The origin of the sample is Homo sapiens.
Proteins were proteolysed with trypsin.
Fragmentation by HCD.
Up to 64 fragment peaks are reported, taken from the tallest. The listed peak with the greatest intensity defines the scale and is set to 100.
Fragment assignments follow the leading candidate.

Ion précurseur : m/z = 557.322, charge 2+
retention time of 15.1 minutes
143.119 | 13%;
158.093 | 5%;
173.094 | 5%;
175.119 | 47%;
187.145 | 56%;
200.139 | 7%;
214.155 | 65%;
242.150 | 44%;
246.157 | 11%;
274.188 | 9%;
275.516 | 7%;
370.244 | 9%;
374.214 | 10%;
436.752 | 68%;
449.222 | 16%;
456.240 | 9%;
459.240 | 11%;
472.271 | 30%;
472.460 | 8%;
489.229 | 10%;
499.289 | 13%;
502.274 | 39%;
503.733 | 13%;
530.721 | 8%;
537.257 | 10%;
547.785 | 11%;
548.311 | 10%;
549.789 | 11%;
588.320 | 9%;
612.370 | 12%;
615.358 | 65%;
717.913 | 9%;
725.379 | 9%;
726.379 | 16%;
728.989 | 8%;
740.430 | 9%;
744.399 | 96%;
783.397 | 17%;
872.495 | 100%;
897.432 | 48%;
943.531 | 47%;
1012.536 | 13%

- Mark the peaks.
  175.119 [y1] | 246.157 [y2] | 374.214 [y3] | 502.274 [y4] | 615.358 [y5] | 744.399 [y6] | 872.495 [y7] | 436.752 [y7(2+)] | 943.531 [y8] | 472.271 [y8(2+)] | 242.150 [b2] | 370.244 [b3] | 499.289 [b4] | 612.370 [b5] | 740.430 [b6] | 158.093 [y1-NH3] | 726.379 [y6-H2O] | 143.119 [a1] | 214.155 [a2] | 548.311 [p-H2O(2+)] | 200.139 [AK internal]

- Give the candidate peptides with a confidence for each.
  1. [+42.0106]-KAKELQQAR	99%

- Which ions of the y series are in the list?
  y1, y2, y3, y4, y5, y6, y7 and y8.